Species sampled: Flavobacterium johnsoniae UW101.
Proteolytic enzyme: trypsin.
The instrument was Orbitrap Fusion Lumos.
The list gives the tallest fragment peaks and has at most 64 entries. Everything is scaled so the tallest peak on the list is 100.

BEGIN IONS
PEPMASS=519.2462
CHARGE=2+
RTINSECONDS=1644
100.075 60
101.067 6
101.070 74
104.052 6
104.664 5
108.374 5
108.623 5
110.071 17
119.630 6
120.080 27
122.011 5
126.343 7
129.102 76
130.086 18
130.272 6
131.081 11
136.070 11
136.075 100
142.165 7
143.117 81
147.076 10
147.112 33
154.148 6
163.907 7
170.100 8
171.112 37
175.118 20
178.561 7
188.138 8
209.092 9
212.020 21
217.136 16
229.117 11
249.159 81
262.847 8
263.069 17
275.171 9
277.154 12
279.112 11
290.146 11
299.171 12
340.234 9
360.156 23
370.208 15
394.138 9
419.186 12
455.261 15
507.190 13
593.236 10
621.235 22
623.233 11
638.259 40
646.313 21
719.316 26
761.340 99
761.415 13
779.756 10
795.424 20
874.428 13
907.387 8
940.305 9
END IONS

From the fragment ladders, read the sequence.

Precursor m/z 519.2462, charge 2+, neutral mass 1036.478 Da.

Take water plus a proton (19.018) as the start and read the y series from the C-terminus:
y1 175.118: +156.100 = R
y2 290.146: +115.028 = D
y3 419.186: +129.040 = E
y5 646.313: +227.127 = a gap that may be A + R, or L/I + N, or Q + V (this step gives no order)
y6 761.340: +115.027 = D
y7 874.428: +113.088 = L/I
Last y -> MH+ (whole peptide): 163.06 = Y

What the steps support is YLD<227.127>EDR; they leave the rest open. L = Leu or Ile.

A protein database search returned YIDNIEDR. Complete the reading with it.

- NI: calculated 227.127, observed 227.127
Its calculated mass is 1036.483 Da, and the precursor gives 1036.478.

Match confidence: very high, 99%
Matched peaks: 136.08 [immonium Y], 175.12 [y1], 249.16 [a2], 277.15 [b2], 290.15 [y2], 419.19 [y3], 646.31 [y5], 761.34 [y6], 874.43 [y7]